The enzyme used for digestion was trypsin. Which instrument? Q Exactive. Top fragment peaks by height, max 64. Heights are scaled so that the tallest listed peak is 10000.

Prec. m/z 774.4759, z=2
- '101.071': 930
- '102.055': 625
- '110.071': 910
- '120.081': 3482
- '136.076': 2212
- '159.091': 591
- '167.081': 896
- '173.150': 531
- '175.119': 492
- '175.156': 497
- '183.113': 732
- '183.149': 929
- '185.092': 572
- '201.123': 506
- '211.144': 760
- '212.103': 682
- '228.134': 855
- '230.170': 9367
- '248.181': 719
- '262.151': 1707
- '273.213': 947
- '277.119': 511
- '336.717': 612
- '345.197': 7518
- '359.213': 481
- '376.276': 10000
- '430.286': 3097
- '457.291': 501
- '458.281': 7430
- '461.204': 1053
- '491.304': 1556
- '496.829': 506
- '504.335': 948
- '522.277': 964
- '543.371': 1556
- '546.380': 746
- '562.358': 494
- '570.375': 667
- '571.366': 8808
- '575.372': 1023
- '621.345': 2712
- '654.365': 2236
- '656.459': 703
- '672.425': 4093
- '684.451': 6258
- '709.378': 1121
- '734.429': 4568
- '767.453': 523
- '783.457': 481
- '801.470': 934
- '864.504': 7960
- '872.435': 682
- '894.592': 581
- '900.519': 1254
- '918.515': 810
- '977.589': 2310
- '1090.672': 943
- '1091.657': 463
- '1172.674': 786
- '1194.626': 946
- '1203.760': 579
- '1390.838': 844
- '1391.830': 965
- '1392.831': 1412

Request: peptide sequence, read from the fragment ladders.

The precursor, m/z 774.4759 with charge state 2+, has neutral mass 1546.937 Da.

Starting from water plus a proton (19.018), the y series reads from the C-terminus:
y1 376.276: +357.258 = K(+229.16)
y2 491.304: +115.028 = D
y3 654.365: +163.061 = Y
y4 767.453: +113.088 = L/I
y5 864.504: +97.051 = P
y6 977.589: +113.085 = L/I
y7 1090.672: +113.083 = L/I
y8 1203.760: +113.088 = L/I
What is left from the last y ion to MH+: 344.18 = D with the terminal +229.16

b ions: N-terminus first, starting mass one proton (1.007):
b1 345.197: +344.190 = D with the terminal +229.16
b2 458.281: +113.084 = L/I
b3 571.366: +113.085 = L/I
b4 684.451: +113.085 = L/I
b6 894.592: +210.141 = a mass that would fit L/I + P
b8 1172.674: +278.082 = a mass that would fit D + Y, or M + M(+15.99)
Interval from the last b ion to the full peptide (MH+ less H2O): 357.26 = K(+229.16)

Assigned peptide (tmt)-DIILPIYDK(tmt), theoretical mass 1546.938 Da. The mass differences alone cannot distinguish L from I.

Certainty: 99%
Fragment matches:
m/z 376.276: y_1 +K(tmt)
m/z 491.304: y_2 +D
m/z 654.365: y_3 +Y
m/z 767.453: y_4 +I
m/z 864.504: y_5 +P
m/z 977.589: y_6 +L
m/z 1090.672: y_7 +I
m/z 1203.760: y_8 +I
m/z 345.197: b_1 +(tmt)-D
m/z 458.281: b_2 +I
m/z 571.366: b_3 +I
m/z 684.451: b_4 +L
m/z 894.592: b_6 +PI
m/z 1172.674: b_8 +YD
m/z 430.286: a_2
m/z 543.371: a_3
m/z 656.459: a_4
m/z 183.149: LP-CO internal
m/z 211.144: LP internal
m/z 136.076: imm Y
m/z 230.170: tag ion
Probable second peptide in the scan: (tmt)-EYVLPSFEVQVEPAQK(tmt) (3+), giving y_2 504.335, b_2 522.277, y_3 575.372, b_3 621.345, y_4 672.425, b_4 734.429, y_5 801.470, b_6 918.515, b_8 1194.626